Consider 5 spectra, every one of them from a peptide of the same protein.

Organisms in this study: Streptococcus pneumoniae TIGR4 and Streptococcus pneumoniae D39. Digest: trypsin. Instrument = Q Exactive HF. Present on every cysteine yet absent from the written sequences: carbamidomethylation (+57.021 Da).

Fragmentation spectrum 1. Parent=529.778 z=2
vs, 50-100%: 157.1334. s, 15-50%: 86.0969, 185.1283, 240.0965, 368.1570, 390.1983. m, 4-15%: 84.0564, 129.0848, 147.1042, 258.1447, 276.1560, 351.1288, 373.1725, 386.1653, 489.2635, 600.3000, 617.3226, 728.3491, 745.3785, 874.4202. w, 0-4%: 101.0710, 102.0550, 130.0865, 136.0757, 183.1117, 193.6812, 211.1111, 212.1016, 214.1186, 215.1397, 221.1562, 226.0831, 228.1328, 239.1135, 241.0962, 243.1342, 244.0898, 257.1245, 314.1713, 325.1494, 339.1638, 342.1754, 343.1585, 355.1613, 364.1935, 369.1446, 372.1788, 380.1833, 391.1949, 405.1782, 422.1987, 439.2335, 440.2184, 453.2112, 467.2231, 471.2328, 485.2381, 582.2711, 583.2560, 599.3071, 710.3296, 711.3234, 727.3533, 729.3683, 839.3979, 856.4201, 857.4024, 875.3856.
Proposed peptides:
  AIEQQVNEK [99%]
Fragment assignments: 157.1334 = a(2); 86.0969 = imm. L/I; 185.1283 = b(2); 390.1983 = y(3); 368.1570 = int EQQ-H2O; 489.2635 = y(4); 373.1725 = y(3)-NH3; 617.3226 = y(5); 600.3000 = y(5)-NH3; 874.4202 = y(7); 276.1560 = y(2); 258.1447 = y(2)-H2O; 728.3491 = y(6)-NH3; 745.3785 = y(6); 386.1653 = int EQQ; 101.0710 = imm. Q; 102.0550 = imm. E; 257.1245 = int QQ; 856.4201 = y(7)-H2O; 599.3071 = y(5)-H2O; 130.0865 = y(1)-NH3; 215.1397 = int IE-CO; 314.1713 = b(3); 244.0898 = int NE; 857.4024 = y(7)-NH3; 243.1342 = int IE; 342.1754 = int QVN; 325.1494 = int VNE-H2O; 214.1186 = int VN; 343.1585 = int VNE; 228.1328 = int QV; 364.1935 = y(6)-H2O^2; 226.0831 = int NE-H2O

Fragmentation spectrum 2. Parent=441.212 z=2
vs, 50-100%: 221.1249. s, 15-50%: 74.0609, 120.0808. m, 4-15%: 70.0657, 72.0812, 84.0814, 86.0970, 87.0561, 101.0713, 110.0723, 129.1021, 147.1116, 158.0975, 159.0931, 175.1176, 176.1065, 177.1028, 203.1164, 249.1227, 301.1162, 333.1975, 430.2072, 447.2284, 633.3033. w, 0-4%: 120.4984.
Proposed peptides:
  TFADNWK [95%]
Fragment assignments: 221.1249 = a(2); 120.0808 = imm. F; 74.0609 = a(1); 301.1162 = int ADN; 633.3033 = y(5); 333.1975 = y(2); 447.2284 = y(3); 159.0931 = imm. W; 147.1116 = y(1); 129.1021 = y(1)-H2O; 249.1227 = b(2); 84.0814 = imm. K-NH3; 430.2072 = y(3)-NH3; 87.0561 = imm. N

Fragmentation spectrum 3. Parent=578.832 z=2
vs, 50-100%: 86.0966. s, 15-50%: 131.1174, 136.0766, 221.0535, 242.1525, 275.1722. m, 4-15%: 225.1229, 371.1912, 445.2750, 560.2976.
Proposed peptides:
  IQELLDAVAGK [99%]
Fragment assignments: 86.0966 = imm. L/I; 242.1525 = b(2); 275.1722 = y(3); 371.1912 = b(3); 560.2976 = y(6); 225.1229 = b(2)-NH3; 445.2750 = y(5)

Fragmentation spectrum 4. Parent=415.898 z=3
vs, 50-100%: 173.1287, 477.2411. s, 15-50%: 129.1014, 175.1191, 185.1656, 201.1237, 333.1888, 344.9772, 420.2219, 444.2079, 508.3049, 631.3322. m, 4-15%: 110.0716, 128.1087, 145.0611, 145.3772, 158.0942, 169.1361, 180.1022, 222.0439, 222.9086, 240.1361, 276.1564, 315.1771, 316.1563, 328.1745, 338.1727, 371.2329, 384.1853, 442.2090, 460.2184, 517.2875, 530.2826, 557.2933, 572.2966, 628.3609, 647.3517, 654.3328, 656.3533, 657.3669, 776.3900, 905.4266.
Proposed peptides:
  IVKEEGIGSGTR [99%]
Fragment assignments: 477.2411 = y(5); 175.1191 = y(1); 185.1656 = a(2); 333.1888 = y(3); 420.2219 = y(4); 444.2079 = y(9)-H2O^2; 158.0942 = y(1)-NH3; 905.4266 = y(9); 460.2184 = y(5)-NH3; 145.0611 = int GS; 776.3900 = y(8); 656.3533 = b(6); 315.1771 = y(3)-H2O; 647.3517 = y(7); 316.1563 = y(3)-NH3

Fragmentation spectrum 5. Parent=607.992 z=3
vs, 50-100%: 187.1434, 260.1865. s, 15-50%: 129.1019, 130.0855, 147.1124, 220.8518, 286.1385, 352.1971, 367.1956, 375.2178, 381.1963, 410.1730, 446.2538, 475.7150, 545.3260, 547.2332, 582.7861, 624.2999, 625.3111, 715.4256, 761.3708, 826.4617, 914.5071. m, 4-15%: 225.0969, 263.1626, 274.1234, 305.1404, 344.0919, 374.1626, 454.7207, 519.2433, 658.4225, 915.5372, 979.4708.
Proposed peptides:
  TLHSGQHFAQGIVADLK [99%]
Fragment assignments: 187.1434 = a(2); 147.1124 = y(1); 129.1019 = y(1)-H2O; 130.0855 = y(1)-NH3; 582.7861 = b(11)^2; 715.4256 = y(7); 446.2538 = y(4); 286.1385 = int VAD; 761.3708 = b(7); 375.2178 = y(3); 545.3260 = y(5); 826.4617 = y(8)-NH3; 352.1971 = b(3); 624.2999 = b(6); 979.4708 = b(9); 658.4225 = y(6); 225.0969 = int HS; 454.7207 = b(8)^2

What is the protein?
Alanine--tRNA ligase (alaS, Q04JW5, Streptococcus pneumoniae).

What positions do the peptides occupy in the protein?
TLHSGQHFAQGIVADLK (366-382), AIEQQVNEK (614-622), IVKEEGIGSGTR (685-696), TFADNWK (792-798), IQELLDAVAGK (861-871).

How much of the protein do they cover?
The protein has 872 residues and they cover 56 of them (6%).